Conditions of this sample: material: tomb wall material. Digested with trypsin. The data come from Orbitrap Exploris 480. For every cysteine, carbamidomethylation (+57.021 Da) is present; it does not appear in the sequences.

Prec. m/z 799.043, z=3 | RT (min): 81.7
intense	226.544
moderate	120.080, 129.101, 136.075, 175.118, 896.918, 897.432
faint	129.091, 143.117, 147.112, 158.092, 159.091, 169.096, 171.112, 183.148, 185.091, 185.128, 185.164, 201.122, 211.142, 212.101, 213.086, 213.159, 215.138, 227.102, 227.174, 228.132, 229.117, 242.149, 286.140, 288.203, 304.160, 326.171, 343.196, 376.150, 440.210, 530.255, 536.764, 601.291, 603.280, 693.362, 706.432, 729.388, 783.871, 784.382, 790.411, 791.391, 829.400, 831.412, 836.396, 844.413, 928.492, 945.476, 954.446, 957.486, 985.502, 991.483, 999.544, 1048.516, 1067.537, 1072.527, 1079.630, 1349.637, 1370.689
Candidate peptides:
1) YPDLNPEFAFEDIDKAPEER (0.99)
Formula: C108H155N25O37
Calculated mass: 2394.1016 Da
Matched intensity: 34%
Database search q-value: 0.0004
Marked peaks:
175.118: y1
304.160: y2
530.255: y4
601.291: y5
729.388: y6
844.413: y7
1072.527: y9
536.764: y9 2+
783.871: y13 2+
896.918: y15 2+
376.150: b3
603.280: b5
158.092: y1-NH3
326.171: internal PDL
440.210: internal PDLN
120.080: Imm-F
136.075: Imm-Y